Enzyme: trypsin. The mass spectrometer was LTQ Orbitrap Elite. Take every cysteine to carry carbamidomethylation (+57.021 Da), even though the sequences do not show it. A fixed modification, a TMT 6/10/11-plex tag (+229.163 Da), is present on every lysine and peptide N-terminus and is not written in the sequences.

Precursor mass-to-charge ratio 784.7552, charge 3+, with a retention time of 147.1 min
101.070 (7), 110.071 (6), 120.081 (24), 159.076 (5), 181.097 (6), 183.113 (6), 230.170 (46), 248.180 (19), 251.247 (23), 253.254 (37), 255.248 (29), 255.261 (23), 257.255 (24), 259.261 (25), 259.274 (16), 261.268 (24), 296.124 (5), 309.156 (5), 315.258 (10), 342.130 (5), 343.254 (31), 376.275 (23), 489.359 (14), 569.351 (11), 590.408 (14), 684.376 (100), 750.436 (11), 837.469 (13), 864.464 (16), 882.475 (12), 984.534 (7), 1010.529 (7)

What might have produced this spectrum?
LPEDPTQVTGTFSCTLK - confident

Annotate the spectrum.
101.070 → Imm-Q
120.081 → Imm-F
159.076 → internal-TG
230.170 → cleaved tag
315.258 → a1
342.130 → internal-PED
343.254 → b1
376.275 → y1
489.359 → y2
569.351 → b3
590.408 → y3
684.376 → b4
750.436 → y4
837.469 → y5
864.464 → b6-H2O
882.475 → b6
984.534 → y6
1010.529 → b7

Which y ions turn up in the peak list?
y1, y2, y3, y4, y5 and y6.

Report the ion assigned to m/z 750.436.
m/z 750.436 is y4: the last 4 residues (CTLK), charge 1+.

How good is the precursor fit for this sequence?
-0.5 ppm, based on a calculated m/z of 784.7556.